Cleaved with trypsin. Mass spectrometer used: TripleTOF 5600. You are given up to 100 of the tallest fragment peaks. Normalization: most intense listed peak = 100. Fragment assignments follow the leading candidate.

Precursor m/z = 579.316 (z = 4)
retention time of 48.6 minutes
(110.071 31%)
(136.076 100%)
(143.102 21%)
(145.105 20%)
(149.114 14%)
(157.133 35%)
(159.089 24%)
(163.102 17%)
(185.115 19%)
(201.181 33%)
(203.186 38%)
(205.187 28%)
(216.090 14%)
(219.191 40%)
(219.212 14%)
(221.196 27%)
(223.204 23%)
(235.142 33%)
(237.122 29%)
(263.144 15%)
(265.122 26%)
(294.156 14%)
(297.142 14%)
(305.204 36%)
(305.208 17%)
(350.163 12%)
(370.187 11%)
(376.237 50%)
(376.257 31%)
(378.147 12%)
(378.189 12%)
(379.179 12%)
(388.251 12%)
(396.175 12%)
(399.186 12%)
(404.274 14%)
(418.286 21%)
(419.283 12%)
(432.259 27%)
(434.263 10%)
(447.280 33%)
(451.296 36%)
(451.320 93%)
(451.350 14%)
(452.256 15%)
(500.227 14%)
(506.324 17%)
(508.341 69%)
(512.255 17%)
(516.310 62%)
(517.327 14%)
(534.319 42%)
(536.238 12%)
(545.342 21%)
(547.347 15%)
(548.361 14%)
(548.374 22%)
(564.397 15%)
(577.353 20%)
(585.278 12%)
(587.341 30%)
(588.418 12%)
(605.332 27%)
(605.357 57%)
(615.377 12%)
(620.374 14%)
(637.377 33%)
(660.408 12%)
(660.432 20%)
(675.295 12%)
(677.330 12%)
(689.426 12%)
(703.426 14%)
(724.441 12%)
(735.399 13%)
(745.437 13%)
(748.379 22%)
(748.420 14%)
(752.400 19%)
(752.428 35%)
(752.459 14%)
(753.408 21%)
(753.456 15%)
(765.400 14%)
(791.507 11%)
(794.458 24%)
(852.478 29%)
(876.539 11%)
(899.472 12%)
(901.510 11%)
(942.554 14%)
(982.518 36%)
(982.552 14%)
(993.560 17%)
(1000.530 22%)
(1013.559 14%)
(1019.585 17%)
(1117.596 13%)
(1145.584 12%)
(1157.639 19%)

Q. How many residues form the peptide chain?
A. 16 residues in total.

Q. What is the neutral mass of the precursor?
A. (m/z − 1.00728) × 4 = 2313.235 Da.

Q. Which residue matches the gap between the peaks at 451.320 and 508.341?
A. Spacing 57.021 -> glycine (G), residue mass 57.021.

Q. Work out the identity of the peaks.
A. y1 = 451.320, y2 = 508.341, y3 = 637.377, y5 = 852.478, b2 = 447.280, b3 = 534.319, b4 = 605.357, b5 = 752.428, b7 = 1000.530, y4-NH3 = 748.420, b3-H2O = 516.310, b4-H2O = 587.341, b7-H2O = 982.518, b8-H2O = 1145.584, a3 = 506.324, precursor++ = 1157.639, immonium Y = 136.076

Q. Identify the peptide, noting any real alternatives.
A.
1. [iTRAQ8plex]-AASAFFTYVSLSQEGK[iTRAQ8plex] | secure

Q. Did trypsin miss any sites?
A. It has none.

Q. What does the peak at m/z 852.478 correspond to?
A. At m/z 852.478: y5, corresponding to the last 5 residues (SQEGK), charge 1+.

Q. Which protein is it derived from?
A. HotDog ACOT-type domain-containing protein (ACOT7, A0ABI8AFG7), residues 364 to 379.